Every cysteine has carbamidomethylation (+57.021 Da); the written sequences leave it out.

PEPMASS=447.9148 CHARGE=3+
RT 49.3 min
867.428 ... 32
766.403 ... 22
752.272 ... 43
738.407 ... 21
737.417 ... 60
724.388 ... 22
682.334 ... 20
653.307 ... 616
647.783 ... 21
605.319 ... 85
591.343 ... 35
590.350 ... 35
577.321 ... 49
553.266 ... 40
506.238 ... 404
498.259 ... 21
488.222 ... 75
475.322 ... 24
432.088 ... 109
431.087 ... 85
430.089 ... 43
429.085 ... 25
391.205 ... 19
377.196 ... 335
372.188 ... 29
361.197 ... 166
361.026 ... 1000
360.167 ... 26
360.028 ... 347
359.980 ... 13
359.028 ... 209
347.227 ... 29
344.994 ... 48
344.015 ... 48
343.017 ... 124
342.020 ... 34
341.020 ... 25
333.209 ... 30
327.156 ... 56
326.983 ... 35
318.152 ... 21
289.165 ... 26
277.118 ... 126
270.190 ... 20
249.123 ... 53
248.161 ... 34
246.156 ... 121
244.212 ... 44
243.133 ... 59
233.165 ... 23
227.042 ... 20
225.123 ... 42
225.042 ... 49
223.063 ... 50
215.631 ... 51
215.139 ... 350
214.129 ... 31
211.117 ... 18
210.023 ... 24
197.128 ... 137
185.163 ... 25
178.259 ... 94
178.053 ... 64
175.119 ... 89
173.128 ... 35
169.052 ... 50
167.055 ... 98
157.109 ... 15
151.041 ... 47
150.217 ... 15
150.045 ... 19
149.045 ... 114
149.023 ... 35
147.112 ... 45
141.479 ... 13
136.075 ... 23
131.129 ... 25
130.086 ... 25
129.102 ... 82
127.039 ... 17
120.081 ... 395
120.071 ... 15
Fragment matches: 147.112 is y1 | 248.161 is y2 | 347.227 is y3 | 475.322 is y4 | 590.350 is y5 | 737.417 is y6 | 214.129 is b2 | 361.197 is b3 | 605.319 is b5 | 498.259 is b8++ | 129.102 is y1-H2O | 130.086 is y1-NH3 | 577.321 is a5 | 120.081 is imm. F
Interpretation: GRFPFFDKVTK - very likely
Modified residues: none
Explained intensity: 15%
Backbone bonds with an ion: 8 of 10
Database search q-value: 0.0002
Protein: Cytochrome P450, family 2, subfamily c, polypeptide 67 (Cyp2c67, Q569X9)
Organism: Mus musculus
Order not fixed by the main ion series: G1-R2, P4-F5

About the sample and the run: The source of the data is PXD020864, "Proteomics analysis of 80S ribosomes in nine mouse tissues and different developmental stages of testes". Taxonomy: Mus musculus. Experimental condition: material: liver; time: adult; extract: 80S ribosome (monosome) proteins. Protein digestion was performed with trypsin. The peptide ions were fragmented by HCD; the mass spectrometer was Orbitrap Fusion Lumos.